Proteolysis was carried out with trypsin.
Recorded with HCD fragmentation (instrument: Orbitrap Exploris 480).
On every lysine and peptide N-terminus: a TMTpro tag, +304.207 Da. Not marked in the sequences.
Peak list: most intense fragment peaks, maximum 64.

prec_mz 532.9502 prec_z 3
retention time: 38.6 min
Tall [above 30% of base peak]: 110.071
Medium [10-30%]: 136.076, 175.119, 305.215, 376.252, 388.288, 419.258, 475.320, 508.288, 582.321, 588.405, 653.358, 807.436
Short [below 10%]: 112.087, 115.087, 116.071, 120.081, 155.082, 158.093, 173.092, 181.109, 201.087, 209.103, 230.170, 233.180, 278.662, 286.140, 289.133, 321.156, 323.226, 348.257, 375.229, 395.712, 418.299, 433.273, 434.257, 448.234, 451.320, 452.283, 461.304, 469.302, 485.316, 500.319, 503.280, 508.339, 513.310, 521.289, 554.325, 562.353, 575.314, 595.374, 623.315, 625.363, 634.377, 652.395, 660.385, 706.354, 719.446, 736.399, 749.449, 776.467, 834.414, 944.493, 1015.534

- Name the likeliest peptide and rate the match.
  NYAHALDGLYR [confident, 99%]

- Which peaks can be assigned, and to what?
  110.07 (immonium H), 305.22 (whole tag), 175.12 (y1), 653.36 (b3), 136.08 (immonium Y), 582.32 (b2), 508.29 (y4), 419.26 (b1), 807.44 (y7), 736.40 (y6), 158.09 (y1-NH3), 554.33 (a2), 321.16 (y2-NH3), 209.10 (internal-AH), 625.36 (a3), 623.32 (y5), 112.09 (immonium R-NH3), 395.71 (b4^2+), 286.14 (internal-LDG), 944.49 (y8), 181.11 (internal-AH-CO), 1015.53 (y9)

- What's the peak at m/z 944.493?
  m/z 944.493: y8, the last 8 residues (HALDGLYR), charge 1+.

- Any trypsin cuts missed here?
  None were missed.

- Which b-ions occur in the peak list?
  b1, b2, b3 and b4.